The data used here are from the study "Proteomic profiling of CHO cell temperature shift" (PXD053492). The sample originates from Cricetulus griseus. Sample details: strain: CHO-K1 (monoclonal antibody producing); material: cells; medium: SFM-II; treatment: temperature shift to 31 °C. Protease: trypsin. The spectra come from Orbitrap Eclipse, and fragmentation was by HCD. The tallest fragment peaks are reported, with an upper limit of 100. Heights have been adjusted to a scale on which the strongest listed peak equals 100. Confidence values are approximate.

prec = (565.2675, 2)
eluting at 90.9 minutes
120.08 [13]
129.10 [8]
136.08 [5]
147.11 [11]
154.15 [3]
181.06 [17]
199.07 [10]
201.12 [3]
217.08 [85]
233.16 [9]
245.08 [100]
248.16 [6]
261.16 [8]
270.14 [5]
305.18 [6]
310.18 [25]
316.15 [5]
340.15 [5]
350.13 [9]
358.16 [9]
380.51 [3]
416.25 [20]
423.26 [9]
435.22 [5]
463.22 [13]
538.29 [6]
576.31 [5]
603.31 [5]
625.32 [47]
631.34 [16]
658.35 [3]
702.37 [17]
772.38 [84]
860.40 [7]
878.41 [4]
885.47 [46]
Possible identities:
  DELFSDIYK (90%)
Modified residues: none; Formula: C52H76N10O18; Matched intensity: 78%; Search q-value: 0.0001; From protein: Translationally-controlled tumor protein (Tpt1, A0A8C2MTK2)
Ions assigned: 147.11 [y1] | 310.18 [y2] | 423.26 [y3] | 538.29 [y4] | 625.32 [y5] | 772.38 [y6] | 885.47 [y7] | 245.08 [b2] | 358.16 [b3] | 129.10 [y1-H2O] | 340.15 [b3-H2O] | 217.08 [a2] | 233.16 [internal LF-CO] | 261.16 [internal LF] | 350.13 [internal FSD] | 463.22 [internal LFSD] | 120.08 [imm F] | 136.08 [imm Y]
Another precursor seems to contribute: TPIGSFMGSLASQPATK/3 at m/z 564.96, with 248.16 [y2] | 416.25 [y4] | 603.31 [b6] | 631.34 [y6] | 702.37 [y7] | 878.41 [b9]